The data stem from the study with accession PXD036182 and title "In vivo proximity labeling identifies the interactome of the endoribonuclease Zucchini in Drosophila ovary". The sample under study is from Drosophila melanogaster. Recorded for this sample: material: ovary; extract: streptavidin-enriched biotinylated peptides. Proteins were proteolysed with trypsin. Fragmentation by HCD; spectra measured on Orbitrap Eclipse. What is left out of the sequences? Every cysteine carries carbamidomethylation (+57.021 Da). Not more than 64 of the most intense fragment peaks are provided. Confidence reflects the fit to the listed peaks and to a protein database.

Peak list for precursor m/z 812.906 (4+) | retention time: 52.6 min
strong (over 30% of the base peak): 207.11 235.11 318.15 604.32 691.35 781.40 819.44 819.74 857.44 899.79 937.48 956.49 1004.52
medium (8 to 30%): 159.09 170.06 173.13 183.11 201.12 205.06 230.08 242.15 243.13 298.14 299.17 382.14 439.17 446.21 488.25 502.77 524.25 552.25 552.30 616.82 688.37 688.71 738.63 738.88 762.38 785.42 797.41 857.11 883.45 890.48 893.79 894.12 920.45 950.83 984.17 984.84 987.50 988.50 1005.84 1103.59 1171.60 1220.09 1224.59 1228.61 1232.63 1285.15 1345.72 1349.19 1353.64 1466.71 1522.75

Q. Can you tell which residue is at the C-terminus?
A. R, that is, arginine.

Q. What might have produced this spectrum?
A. AYM(+15.99)GLQIDYDLRGDYILEVNAKSPFGQR
Est. probability: 99%

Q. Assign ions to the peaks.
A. y5 (604.32) | y6 (691.35) | y7 (819.44) | y8 (890.48) | y9 (1004.52) | y9 2+ (502.77) | y10 (1103.59) | y10 2+ (552.30) | y11 (1232.63) | y11 2+ (616.82) | y12 (1345.72) | y18 3+ (688.37) | y21 2+ (1228.61) | y22 2+ (1285.15) | y22 3+ (857.11) | y23 2+ (1349.19) | y23 3+ (899.79) | y24 3+ (937.48) | y25 3+ (956.49) | b2 (235.11) | b3 (382.14) | b4 (439.17) | b5 (552.25) | y9-NH3 (987.50) | y21-NH3 2+ (1220.09) | b5-CH4SO (488.25) | a2 (207.11) | a5 (524.25) | int(M(+15.99)G) (205.06) | int(LQ) (242.15) | int(LE) (243.13) | int(GLQ) (299.17) | int(M(+15.99)GL) (318.15) | int(M(+15.99)GLQ) (446.21) | y18 3+ isotope (688.71) | y22 3+ isotope (857.44) | y9-NH3 isotope (988.50)